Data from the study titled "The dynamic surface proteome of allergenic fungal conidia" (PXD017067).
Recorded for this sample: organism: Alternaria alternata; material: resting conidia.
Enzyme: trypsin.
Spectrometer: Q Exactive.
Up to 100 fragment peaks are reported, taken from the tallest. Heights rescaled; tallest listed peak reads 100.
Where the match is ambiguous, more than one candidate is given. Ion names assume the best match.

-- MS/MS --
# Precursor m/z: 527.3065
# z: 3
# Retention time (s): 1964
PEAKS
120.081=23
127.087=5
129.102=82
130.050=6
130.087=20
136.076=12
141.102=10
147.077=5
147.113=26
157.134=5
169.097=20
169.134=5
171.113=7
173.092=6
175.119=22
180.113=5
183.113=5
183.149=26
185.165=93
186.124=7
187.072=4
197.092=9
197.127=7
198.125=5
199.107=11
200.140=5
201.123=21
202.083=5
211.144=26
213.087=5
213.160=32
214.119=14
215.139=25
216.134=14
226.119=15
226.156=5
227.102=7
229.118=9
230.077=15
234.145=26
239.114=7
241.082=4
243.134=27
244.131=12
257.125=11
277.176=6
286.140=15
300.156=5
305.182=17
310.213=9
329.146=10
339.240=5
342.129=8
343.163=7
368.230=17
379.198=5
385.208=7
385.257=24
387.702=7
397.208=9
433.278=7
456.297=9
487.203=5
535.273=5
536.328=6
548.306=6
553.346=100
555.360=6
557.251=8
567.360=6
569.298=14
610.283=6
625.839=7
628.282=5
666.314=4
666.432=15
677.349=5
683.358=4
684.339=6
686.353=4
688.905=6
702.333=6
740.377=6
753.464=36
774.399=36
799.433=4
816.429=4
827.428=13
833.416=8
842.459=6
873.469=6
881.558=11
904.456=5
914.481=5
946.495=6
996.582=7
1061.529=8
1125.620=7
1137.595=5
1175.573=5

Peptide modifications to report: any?
The answer is no.

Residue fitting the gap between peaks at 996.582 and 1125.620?
Gap 129.038: glutamate (E), residue mass 129.043.

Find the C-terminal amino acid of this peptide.
Arginine (R).

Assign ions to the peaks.
y1 +R at 175.119, y3 +PI at 385.257, y4 +A at 456.297, y5 +P at 553.346, y5^2+ at 277.176, y6 +L at 666.432, y7 +S at 753.464, y8 +K at 881.558, y9 +D at 996.582, y10 +E at 1125.620, b2 +IV at 213.160, b8 at 914.481, y3-NH3 at 368.230, a2 at 185.165, int. LEED at 487.203

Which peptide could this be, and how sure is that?
#1 IVLEEDKSLPAPIR (confident, 99%)

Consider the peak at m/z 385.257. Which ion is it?
m/z 385.257: y3, the last 3 residues (PIR), charge 1+.